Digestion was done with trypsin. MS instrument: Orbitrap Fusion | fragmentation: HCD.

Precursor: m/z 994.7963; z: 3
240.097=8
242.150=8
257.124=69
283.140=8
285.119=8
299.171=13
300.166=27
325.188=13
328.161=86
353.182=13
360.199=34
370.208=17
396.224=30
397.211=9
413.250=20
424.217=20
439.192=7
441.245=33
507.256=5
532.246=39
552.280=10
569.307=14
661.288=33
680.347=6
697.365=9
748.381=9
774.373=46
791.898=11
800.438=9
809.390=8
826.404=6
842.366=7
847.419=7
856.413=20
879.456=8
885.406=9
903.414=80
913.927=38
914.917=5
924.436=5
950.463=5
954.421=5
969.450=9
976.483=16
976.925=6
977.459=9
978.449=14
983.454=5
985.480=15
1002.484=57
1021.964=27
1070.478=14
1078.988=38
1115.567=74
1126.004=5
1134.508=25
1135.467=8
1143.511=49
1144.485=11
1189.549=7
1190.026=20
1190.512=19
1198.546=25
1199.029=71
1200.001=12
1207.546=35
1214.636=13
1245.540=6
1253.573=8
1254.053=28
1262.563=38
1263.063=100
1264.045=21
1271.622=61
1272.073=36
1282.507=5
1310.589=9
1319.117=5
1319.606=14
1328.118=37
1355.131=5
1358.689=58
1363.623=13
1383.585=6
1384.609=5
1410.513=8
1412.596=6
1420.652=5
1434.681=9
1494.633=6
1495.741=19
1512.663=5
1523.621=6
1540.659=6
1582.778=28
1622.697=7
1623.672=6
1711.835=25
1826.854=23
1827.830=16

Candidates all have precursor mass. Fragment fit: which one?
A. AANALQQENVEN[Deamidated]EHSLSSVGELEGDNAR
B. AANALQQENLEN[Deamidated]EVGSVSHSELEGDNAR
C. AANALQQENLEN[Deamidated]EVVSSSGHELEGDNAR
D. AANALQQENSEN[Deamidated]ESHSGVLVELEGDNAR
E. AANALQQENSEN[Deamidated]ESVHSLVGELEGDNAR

Answer: D, AANALQQENSEN[Deamidated]ESHSGVLVELEGDNAR.

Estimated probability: 0.99
Annotated peaks:
y(23)-NH3++	1263.063
b(4)	328.161
y(8)	903.414
y(10)	1115.567
y(22)-NH3++	1199.029
b(3)	257.124
y(13)	1358.689
y(9)	1002.484
y(21)++	1143.511
y(7)	774.373
y(5)	532.246
y(20)++	1078.988
y(17)++	913.927
y(23)-H2O++	1262.563
y(24)++	1328.118
y(22)++	1207.546
y(3)	360.199
y(6)	661.288
b(5)	441.245
y(15)	1582.778
y(19)++	1021.964
a(4)	300.166
y(16)	1711.835
y(21)-H2O++	1134.508
y(17)	1826.854
b(5)-NH3	424.217
y(16)++	856.413
a(5)	413.250
y(14)	1495.741
int. LQQ	370.208
y(20)-NH3++	1070.478
y(18)++	978.449
y(24)-NH3++	1319.606
b(6)	569.307
int. NAL	299.171
y(25)++	1363.623
y(11)	1214.636
y(15)++	791.898
b(6)-NH3	552.280
y(14)++	748.381
b(7)	697.365
y(8)-H2O	885.406
y(18)-H2O++	969.450
int. LQ	242.150
b(3)-NH3	240.097
y(16)-H2O++	847.419
b(8)	826.404
y(26)++	1420.652